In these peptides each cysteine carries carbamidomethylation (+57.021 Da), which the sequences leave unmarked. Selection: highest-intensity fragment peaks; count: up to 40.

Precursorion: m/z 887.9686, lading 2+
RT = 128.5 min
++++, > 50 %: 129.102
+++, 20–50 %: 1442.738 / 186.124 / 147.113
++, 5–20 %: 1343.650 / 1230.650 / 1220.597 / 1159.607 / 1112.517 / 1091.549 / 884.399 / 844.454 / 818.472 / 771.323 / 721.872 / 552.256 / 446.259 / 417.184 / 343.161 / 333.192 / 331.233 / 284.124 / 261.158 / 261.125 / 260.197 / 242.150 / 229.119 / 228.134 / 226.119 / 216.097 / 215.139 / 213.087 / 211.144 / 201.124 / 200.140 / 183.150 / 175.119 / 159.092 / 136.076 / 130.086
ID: FGKPDATEQEIIDALK
Confidence in the match: confident, 99%
PTMs: none; Calculated monoisotopic mass: 1773.9149 Da; Share of listed intensity explained: 47%; Backbone bonds with an ion: 8 of 15; Organism: Caenorhabditis elegans; Observed mass: 1773.923 Da
Matched peaks:
129.10 → y1-18
1442.74 → y13
147.11 → y1
130.09 → y1-17
1230.65 → y11
446.26 → y4
260.20 → y2
721.87 → y13^2
333.19 → b3
331.23 → y3
284.12 → internal-PDA
1159.61 → y10
552.26 → b10^2

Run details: Species listed for the study: Caenorhabditis elegans and Homo sapiens. The study examines how metazoan cells clear proteins made by stop codon readthrough into the 3′UTR, involving the BAG6 chaperone complex and the ribosome collision sensor GCN1. Proteomics covers affinity pull-downs (GFP-Trap interactome and mRNA pull-down of a YFP reporter) from C. elegans and samples from human HEK293 cells. Protein digestion was performed with trypsin. Measured on Q Exactive HF (HCD).